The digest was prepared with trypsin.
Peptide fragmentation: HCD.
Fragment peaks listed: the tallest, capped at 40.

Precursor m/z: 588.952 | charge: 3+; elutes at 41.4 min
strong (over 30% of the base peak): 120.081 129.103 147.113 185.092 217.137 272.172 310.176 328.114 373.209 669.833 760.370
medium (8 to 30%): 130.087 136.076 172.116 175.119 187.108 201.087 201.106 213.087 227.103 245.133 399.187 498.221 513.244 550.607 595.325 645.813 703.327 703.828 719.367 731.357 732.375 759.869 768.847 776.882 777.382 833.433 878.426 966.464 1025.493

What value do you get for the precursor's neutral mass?
With 1.00728 as the proton mass, (m/z − 1.00728) × 3 = 1763.834 Da.

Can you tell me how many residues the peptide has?
Number of residues: 15.

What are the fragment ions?
120.081 (F immonium), 129.103 (y1-H2O), 130.087 (y1-NH3), 147.113 (y1), 185.092 (a2), 187.108 (y3^2), 201.087 (int. AE), 213.087 (b2), 227.103 (int. PE), 328.114 (b3), 373.209 (y3), 498.221 (b5), 550.607 (y14^3), 669.833 (y11^2), 719.367 (y12^2), 731.357 (y6), 776.882 (y13^2), 777.382 (y13^2 isotope), 878.426 (y7), 1025.493 (y8)

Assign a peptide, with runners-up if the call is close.
DPDVAELFFKDDPEK (prob. 0.99)